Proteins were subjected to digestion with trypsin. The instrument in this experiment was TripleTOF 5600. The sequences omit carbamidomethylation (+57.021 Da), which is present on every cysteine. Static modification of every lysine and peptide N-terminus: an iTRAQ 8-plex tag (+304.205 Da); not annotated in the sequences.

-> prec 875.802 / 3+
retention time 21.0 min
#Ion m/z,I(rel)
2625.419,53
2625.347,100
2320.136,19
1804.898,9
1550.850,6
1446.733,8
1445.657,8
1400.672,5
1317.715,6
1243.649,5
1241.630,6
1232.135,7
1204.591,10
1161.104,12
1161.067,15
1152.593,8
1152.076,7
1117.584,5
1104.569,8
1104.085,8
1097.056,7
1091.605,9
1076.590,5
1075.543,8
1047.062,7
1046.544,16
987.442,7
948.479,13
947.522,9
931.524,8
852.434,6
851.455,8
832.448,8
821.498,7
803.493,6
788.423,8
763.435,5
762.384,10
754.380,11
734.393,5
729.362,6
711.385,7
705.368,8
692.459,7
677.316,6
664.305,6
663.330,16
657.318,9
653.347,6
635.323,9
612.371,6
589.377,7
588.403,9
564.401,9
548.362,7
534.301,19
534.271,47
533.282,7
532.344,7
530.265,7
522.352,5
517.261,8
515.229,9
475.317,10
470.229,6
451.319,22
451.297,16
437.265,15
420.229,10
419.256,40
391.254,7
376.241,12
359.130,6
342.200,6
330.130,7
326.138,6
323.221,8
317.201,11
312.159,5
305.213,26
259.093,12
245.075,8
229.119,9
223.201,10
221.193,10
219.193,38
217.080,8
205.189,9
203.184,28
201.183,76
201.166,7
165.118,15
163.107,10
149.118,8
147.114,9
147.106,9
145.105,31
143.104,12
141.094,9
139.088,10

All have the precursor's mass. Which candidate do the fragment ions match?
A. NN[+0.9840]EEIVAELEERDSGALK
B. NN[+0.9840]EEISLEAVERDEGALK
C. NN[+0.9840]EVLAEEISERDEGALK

The answer is C. Compare the matched b and y ions: 12 for A, 9 for B and 14 for C.

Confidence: 98%
Fragment annotation:
* 419.256 = b1
* 305.213 = tag ion
* 451.319 = y1
* 663.330 = b3
* 1046.544 = y16^2
* 762.384 = b4
* 1204.591 = b8
* 635.323 = a3
* 564.401 = y2
* 1804.898 = b13
* 517.261 = b2-NH3
* 1075.543 = b7
* 1104.085 = y17^2
* 711.385 = y10^2
* 692.459 = y4
* 821.498 = y5
* 391.254 = a1
* 1550.850 = y11
* 803.493 = y5-H2O
* 734.393 = a4